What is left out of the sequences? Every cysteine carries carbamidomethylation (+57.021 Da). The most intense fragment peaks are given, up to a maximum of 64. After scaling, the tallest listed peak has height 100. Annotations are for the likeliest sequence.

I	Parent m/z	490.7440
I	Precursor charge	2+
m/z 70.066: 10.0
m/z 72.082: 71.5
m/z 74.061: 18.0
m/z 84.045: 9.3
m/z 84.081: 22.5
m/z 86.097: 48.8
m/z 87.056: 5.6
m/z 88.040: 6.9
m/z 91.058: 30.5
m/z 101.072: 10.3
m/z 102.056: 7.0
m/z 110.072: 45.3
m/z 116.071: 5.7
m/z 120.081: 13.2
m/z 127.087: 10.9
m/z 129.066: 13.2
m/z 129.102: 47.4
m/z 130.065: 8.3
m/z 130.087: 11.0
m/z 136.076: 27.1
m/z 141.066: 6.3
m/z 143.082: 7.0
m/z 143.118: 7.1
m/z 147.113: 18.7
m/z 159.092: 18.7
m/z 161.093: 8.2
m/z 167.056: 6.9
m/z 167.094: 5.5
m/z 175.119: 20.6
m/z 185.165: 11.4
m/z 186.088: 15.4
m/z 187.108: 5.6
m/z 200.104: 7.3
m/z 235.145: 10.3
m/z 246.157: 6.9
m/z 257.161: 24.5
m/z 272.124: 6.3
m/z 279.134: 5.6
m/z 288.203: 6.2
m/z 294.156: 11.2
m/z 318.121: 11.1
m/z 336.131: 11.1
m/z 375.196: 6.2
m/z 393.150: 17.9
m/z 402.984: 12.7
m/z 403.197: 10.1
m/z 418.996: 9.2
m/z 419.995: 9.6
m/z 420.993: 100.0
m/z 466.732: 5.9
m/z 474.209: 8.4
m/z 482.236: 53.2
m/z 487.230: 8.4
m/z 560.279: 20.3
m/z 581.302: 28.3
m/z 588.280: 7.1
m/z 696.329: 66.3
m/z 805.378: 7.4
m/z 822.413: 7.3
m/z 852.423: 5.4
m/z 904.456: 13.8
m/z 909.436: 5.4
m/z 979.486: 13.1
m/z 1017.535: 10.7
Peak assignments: 72.082 imm V, 696.329 y6, 482.236 y4, 581.302 y5, 136.076 imm Y, 175.119 y1, 186.088 b3, 129.066 b2, 101.072 a2, 88.040 imm D, 272.124 GVD internal, 852.423 y8, 909.436 y9
Hits:
1. AGGVDVGYSR - 99%
Calculated mass: 979.4723 Da
Cleavages seen: 7 of 9
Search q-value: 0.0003
Order taken from the database: G7-S9

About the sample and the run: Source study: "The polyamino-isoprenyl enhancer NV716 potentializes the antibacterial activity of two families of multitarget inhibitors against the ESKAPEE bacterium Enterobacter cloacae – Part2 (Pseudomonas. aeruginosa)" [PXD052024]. Sample source (organism): Pseudomonas aeruginosa BWHPSA046. Lysate (1 mg/mL) incubated with CyC32yne 200 µM or DMSO overnight; click reaction with desthiobiotin-PEG3-azide; acetone precipitation; streptavidin enrichment; in-gel trypsin digestion; nanoLC-MS/MS on Q Exactive Plus (HCD). Conditions of this sample: strain: PAO1; material: total cell lysate; extract: streptavidin enrichment of desthiobiotin-clicked proteins. Peptides were produced with trypsin as the protease. Spectra were acquired on Q Exactive Plus. The software merged each recognised isotope cluster into one peak at charge 1.